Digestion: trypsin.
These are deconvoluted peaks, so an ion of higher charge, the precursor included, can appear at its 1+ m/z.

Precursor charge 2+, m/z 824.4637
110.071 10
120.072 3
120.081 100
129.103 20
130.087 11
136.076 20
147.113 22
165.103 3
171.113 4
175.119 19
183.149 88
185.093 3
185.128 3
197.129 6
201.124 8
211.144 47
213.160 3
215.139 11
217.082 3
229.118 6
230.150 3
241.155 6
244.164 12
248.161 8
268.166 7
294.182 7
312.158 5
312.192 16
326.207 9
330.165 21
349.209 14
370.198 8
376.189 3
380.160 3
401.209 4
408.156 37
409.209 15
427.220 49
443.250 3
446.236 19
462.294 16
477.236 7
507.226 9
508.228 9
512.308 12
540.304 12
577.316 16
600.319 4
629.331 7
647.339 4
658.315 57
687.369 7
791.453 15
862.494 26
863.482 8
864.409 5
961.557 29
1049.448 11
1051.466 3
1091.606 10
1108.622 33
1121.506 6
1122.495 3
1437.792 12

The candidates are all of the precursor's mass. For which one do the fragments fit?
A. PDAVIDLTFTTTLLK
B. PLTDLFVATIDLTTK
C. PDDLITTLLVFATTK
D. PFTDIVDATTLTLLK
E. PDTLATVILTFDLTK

Chosen: B (PLTDLFVATIDLTTK). b and y ions matched: 1 for A, 15 for B, 3 for C, 1 for D and 3 for E.

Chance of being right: 99%
Identified fragments:
immonium F 120.081
a2 183.149
b4 427.220
b2 211.144
y10 1108.622
y9 961.557
y8 862.494
y1 147.113
int. LTD 330.165
y1-18 129.103
b3 312.192
y5 577.316
y4 462.294
b4-18 409.209
y7 791.453
y3 349.209
b5 540.304
y13 1437.792
a5 512.308
int. LT 215.139
y1-17 130.087
y10-17 1091.606
int. DL-28 201.124
y2 248.161
b6 687.369
b3-18 294.182
int. TDLF 477.236
int. DL 229.118
int. LT-18 197.129
int. LTD-18 312.158
int. VA 171.113
int. LTDL 443.250
int. DLF 376.189
int. TD 217.082
y2-18 230.150